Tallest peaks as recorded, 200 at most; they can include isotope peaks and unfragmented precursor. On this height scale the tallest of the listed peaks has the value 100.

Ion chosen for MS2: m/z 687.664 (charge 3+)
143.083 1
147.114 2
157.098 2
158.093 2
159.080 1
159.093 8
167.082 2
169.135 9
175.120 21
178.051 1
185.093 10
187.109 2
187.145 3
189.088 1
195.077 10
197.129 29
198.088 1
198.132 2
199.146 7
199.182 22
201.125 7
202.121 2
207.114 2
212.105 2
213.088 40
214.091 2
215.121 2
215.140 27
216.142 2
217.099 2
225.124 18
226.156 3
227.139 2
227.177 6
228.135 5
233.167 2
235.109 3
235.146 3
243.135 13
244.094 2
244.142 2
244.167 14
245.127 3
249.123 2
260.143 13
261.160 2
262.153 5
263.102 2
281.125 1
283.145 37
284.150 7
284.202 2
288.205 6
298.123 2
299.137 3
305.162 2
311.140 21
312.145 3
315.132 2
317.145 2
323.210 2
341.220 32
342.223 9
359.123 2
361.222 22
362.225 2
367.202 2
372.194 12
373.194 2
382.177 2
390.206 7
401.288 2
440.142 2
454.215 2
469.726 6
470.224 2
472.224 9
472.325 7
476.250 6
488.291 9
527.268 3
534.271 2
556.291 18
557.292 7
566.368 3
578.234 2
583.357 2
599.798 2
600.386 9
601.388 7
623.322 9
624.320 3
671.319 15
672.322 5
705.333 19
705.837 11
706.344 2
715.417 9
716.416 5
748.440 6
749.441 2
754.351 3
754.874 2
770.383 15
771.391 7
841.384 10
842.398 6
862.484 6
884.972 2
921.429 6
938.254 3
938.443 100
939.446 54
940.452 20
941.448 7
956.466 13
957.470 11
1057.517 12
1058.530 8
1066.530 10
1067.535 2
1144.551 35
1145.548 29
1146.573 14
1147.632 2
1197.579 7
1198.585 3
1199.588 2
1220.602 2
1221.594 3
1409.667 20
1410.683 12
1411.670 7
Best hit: (ac)-SIFYVPDMKPSMFDVSR
Confidence: 85%
Alternative assignments: something unlisted, 15%
Molecular formula: C94H141N21O27S2; Bonds covered: 14 of 16; Protein's organism: Homo sapiens
Peaks accounted for: y1-NH3 = 158.093, y1 = 175.120, a2 = 215.140, a2+i = 216.142, b2-H2O = 225.124, b2 = 243.135, y2-H2O = 244.142, y2-NH3 = 245.127, y2 = 262.153, y3 = 361.222, y3+i = 362.225, b3-H2O = 372.194, b3-H2O+i = 373.194, b3 = 390.206, y8²⁺ = 469.726, y8²⁺+i = 470.224, internal PDMK = 472.224, y4 = 476.250, internal PSMFD = 578.234, y5 = 623.322, y5+i = 624.320, y12²⁺ = 705.333, y12²⁺+i = 705.837, y12²⁺+2i = 706.344, y6 = 754.351, y13²⁺ = 754.874, y7 = 841.384, y8-NH3 = 921.429, y8 = 938.443, y8+i = 939.446, y8+2i = 940.452, y8+3i = 941.448, y9 = 1066.530, y9+i = 1067.535, y10 = 1197.579, y10+i = 1198.585, y10+2i = 1199.588, b10 = 1220.602, y12 = 1409.667, y12+i = 1410.683

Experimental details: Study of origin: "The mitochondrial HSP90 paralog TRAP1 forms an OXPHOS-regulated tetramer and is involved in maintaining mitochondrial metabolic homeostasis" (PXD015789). Derived from Homo sapiens. Experimental condition: strain: HEK293T; material: mitochondrial lysate pull-down; treatment: bait: TRAP1 wild type. Proteolytic enzyme: trypsin. How were the spectra acquired? On Q Exactive, using HCD.